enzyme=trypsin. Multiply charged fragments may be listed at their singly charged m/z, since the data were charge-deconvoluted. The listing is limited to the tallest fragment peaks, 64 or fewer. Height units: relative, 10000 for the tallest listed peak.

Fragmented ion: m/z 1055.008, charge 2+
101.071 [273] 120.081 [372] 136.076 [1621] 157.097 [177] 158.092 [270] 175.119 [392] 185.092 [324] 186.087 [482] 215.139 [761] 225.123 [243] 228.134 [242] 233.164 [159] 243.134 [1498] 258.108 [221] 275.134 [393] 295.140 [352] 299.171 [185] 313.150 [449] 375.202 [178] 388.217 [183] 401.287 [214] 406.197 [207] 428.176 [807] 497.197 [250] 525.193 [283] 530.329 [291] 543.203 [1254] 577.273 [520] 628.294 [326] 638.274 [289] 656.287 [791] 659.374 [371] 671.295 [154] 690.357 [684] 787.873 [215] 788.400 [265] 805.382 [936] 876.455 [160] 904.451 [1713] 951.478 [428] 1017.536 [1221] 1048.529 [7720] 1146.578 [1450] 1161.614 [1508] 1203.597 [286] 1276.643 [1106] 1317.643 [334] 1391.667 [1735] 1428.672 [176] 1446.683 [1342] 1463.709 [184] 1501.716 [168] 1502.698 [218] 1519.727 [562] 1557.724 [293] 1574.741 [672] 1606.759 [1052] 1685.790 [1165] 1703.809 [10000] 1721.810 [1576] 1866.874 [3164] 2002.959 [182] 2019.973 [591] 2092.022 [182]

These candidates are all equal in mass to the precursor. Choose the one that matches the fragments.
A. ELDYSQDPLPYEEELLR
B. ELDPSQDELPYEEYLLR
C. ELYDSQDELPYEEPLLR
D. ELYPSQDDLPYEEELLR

D, i.e. ELYPSQDDLPYEEELLR.

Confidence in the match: 99%
Ion assignments:
1703.81 → y(14)
1048.53 → y(8)
1866.87 → y(15)
1391.67 → y(11)
136.08 → imm(Y)
1161.61 → y(9)
243.13 → b(2)
543.20 → internal PSQDD
1685.79 → y(14)-H2O
1276.64 → y(10)
1606.76 → y(13)
428.18 → internal PSQD
656.29 → internal PSQDDL
215.14 → a(2)
1519.73 → y(12)
313.15 → internal PSQ
951.48 → y(7)
175.12 → y(1)
659.37 → y(5)
295.14 → internal PSQ-H2O
185.09 → internal PS
530.33 → y(4)
101.07 → imm(Q)
158.09 → y(1)-NH3
225.12 → b(2)-H2O
1502.70 → y(12)-NH3
401.29 → y(3)
406.20 → b(3)
157.10 → internal PS-CO
1501.72 → y(12)-H2O